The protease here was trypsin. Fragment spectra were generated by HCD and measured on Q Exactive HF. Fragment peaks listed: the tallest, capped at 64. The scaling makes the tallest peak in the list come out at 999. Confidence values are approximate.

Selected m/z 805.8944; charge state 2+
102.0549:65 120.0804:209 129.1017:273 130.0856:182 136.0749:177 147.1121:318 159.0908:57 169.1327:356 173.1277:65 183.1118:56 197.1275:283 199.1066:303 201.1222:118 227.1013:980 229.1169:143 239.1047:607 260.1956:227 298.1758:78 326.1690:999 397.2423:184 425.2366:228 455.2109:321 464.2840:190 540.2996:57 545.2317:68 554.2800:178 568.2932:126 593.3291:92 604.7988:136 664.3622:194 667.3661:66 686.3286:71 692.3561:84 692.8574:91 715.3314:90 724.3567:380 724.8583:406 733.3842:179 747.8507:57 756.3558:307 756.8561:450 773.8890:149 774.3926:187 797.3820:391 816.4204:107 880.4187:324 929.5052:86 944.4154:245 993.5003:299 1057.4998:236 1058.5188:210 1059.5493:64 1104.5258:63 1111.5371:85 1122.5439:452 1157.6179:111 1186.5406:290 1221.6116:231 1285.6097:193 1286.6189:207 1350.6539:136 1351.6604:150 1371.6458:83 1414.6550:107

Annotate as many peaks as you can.
Imm-E at 102.05, Imm-F at 120.08, y1-H2O at 129.10, y1-NH3 at 130.09, y1 at 147.11, a2 at 169.13, b2 at 197.13, y2 at 260.20, a3 at 298.18, b3 at 326.17, a4 at 397.24, b4 at 425.24, internal PEVE at 455.21, y4 at 464.28, b5 at 554.28, internal PEVEL at 568.29, y5 at 593.33, b6 at 667.37, internal PEVELM(+15.99) at 715.33, y13-CH4SO++ at 724.36, y13-CH4SO++ iso1 at 724.86, y7-CH4SO at 733.38, y13++ at 756.36, y13++ iso1 at 756.86, p-CH4SO++ at 773.89, p-CH4SO++ iso1 at 774.39, y7 at 797.38, y8-CH4SO at 880.42, y8 at 944.42, y9-CH4SO at 993.50, y9 at 1057.50, y10-CH4SO at 1122.54, y10 at 1186.54, y11-CH4SO at 1221.61, y11 at 1285.61, y11 iso1 at 1286.62, y12-CH4SO at 1350.65, y12-CH4SO iso1 at 1351.66, y12 at 1414.66

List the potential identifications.
VPEVELM(+15.99)GM(+15.99)EGFIK
Confidence: near certain, 99%

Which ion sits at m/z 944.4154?
m/z 944.4154 is y8: the last 8 residues (MGMEGFIK), charge 1+.

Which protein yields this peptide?
Ferredoxin-thioredoxin reductase subunit A2, chloroplastic (FTRA2, Q8LBP6, Arabidopsis thaliana), residues 124 to 137.

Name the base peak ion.
Ion: b3. m/z: 326.1690. Corresponds to the first 3 residues (VPE), charge 1+.